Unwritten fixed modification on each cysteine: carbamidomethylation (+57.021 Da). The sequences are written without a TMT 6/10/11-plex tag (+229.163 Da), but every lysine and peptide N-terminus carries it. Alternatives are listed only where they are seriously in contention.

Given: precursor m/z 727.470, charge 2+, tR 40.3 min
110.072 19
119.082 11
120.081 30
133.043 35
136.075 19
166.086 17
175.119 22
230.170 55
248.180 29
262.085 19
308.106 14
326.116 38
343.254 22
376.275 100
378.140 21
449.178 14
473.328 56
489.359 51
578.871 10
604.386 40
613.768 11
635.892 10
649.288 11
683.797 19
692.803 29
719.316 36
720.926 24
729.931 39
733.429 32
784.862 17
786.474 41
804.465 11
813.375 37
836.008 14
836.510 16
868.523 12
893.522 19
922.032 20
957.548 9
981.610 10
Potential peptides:
#1 LIFQHIPK | 98%
Modifications: only the fixed ones; Chemical formula: C65[13C]8H118N14[15N]2O14; Share of listed intensity explained: 29%; Backbone bonds with an ion: 4 of 7; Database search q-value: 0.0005; Stretches of unproven order: I2-H5
Labelled peaks: y_1 +K 376.275, y_2 +P 473.328, b_1 +L 343.254, b_5 868.523, b_6 +I 981.610, imm H 110.072, imm F 120.081, whole tag 230.170

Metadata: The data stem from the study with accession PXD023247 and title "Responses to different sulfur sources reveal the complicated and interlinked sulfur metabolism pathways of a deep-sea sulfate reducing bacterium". The biological source of the sample is Oceanidesulfovibrio marinus. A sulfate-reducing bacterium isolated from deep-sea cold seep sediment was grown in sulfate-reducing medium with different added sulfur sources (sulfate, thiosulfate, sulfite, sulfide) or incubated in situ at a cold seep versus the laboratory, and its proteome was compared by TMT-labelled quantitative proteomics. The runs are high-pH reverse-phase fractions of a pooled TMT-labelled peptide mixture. Sample details: run type: fraction series; strain: CS1; material: cells. Proteins were subjected to digestion with trypsin. Instrument and fragmentation method: Q Exactive Plus, HCD.